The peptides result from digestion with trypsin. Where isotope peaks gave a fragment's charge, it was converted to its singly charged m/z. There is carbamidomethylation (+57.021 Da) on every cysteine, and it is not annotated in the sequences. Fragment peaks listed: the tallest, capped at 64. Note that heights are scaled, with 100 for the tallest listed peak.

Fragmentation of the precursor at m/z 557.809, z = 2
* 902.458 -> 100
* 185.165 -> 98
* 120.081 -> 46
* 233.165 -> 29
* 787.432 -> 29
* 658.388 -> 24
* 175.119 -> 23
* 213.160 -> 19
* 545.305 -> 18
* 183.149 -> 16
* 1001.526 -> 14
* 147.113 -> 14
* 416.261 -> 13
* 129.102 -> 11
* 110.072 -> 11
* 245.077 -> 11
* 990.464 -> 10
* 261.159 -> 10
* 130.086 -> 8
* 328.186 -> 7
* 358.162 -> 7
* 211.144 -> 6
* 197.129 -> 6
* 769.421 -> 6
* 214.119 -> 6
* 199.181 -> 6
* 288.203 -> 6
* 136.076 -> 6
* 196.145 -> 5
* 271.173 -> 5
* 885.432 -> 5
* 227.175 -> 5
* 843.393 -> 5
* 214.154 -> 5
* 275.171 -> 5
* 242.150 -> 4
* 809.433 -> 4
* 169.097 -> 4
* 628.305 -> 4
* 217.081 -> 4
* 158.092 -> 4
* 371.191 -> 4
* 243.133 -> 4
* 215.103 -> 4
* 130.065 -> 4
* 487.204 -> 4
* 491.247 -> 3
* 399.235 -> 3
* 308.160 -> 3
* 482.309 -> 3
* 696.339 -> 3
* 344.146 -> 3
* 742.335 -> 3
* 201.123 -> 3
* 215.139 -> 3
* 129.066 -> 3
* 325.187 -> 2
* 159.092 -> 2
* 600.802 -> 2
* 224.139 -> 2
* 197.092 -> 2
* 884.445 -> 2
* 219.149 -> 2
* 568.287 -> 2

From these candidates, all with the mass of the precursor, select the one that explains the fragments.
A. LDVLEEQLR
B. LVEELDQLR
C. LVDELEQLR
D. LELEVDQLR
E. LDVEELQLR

Answer C: LVDELEQLR. b and y ions with a match: 7 for A, 6 for B, 10 for C, 5 for D and 7 for E.

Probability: 99%
What each peak is:
- 902.46: y7
- 185.17: a2
- 787.43: y6
- 658.39: y5
- 175.12: y1
- 213.16: b2
- 545.31: y4
- 1001.53: y8
- 416.26: y3
- 245.08: DE internal
- 328.19: b3
- 358.16: DEL internal
- 769.42: y6-H2O
- 288.20: y2
- 271.17: y2-NH3
- 885.43: y7-NH3
- 214.15: QL-CO internal
- 242.15: QL internal
- 217.08: DE-CO internal
- 158.09: y1-NH3
- 371.19: LEQ internal
- 243.13: EL internal
- 215.10: VD internal
- 487.20: DELE internal
- 399.24: y3-NH3
- 344.15: VDE internal
- 215.14: EL-CO internal
- 884.45: y7-H2O